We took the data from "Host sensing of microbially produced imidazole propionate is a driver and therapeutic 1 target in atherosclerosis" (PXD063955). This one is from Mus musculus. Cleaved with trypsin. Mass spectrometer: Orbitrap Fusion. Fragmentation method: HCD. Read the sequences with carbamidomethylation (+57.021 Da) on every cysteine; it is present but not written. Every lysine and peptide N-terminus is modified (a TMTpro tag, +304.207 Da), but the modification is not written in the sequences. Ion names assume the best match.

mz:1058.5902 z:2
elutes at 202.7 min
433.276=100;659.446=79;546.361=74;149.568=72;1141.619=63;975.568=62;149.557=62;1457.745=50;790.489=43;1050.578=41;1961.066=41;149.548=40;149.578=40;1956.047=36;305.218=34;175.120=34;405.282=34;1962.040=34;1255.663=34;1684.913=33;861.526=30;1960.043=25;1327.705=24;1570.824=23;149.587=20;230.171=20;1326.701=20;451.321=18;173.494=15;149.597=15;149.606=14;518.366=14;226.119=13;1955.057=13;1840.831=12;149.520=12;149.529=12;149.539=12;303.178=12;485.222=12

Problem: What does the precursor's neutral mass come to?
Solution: That works out to 2115.166 Da: (m/z − 1.00728) × 2.

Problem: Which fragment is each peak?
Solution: 175.12 y1 +R, 303.18 y2 +Q, 1141.62 y9, 1255.66 y10 +N, 1326.70 y11 +A, 1457.75 y12 +M, 1570.82 y13 +I, 433.28 b1 +Q, 546.36 b2 +L, 659.45 b3 +I, 790.49 b4 +M, 861.53 b5 +A, 975.57 b6 +N, 405.28 a1, 518.37 a2, 226.12 internal PQ, 485.22 internal PQMQ, 305.22 cleaved tag, 1327.71 y11 13C

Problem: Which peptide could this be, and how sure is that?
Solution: QLIMANPQMQQLIQR
Certainty: very high

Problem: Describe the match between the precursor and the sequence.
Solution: Calculated m/z 1058.5881 implies an error of +1.9 ppm.

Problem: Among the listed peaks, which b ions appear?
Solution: b1, b2, b3, b4, b5 and b6.

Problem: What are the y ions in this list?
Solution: y1, y2, y9, y10, y11, y12 and y13.

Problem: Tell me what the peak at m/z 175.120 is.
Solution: m/z: 175.120 | Ion: y1 | Description: the last residue (R), charge 1+